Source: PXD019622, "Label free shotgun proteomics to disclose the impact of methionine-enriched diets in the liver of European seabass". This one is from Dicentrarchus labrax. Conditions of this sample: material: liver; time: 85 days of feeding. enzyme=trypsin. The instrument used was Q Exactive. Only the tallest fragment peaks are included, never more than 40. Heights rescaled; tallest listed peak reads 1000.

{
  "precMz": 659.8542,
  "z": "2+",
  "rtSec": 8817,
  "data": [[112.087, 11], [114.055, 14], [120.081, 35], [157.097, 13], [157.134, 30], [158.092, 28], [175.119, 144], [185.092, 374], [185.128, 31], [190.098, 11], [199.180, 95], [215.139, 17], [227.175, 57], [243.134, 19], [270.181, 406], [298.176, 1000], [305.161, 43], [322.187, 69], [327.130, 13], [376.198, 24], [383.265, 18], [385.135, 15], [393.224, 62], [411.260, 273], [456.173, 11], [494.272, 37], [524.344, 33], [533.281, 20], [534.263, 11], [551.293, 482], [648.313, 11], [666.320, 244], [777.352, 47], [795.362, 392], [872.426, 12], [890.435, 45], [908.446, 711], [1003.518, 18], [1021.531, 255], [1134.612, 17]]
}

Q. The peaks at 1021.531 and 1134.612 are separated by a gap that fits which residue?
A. That is a gap of 113.081, so it matches leucine or isoleucine (L/I) (residue mass 113.084).

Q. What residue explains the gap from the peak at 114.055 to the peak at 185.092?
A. The two peaks differ by 71.037; this matches alanine (A), residue mass 71.037.

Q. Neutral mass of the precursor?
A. Neutral mass: 1317.694 Da; formula: (m/z − 1.00728) × 2.

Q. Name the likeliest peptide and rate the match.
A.
- (ac)-AALILEDGTAFR, probability 0.99

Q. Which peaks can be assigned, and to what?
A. 175.12 is y1, 322.19 is y2, 393.22 is y3, 494.27 is y4, 551.29 is y5, 666.32 is y6, 795.36 is y7, 908.45 is y8, 1021.53 is y9, 1134.61 is y10, 114.06 is b1, 185.09 is b2, 298.18 is b3, 411.26 is b4, 524.34 is b5, 158.09 is y1-NH3, 305.16 is y2-NH3, 376.20 is y3-NH3, 533.28 is y5-H2O, 534.26 is y5-NH3, 648.31 is y6-H2O, 777.35 is y7-H2O, 890.44 is y8-H2O, 1003.52 is y9-H2O, 157.10 is a2, 270.18 is a3, 383.27 is a4, 157.13 is internal-AL-CO, 185.13 is internal-AL, 199.18 is internal-LI-CO, 215.14 is internal-LE-CO, 227.18 is internal-LI, 243.13 is internal-LE, 112.09 is imm. R-NH3, 120.08 is imm. F

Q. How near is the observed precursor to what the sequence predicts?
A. The m/z calculates to 659.8537, so the error is +0.7 ppm.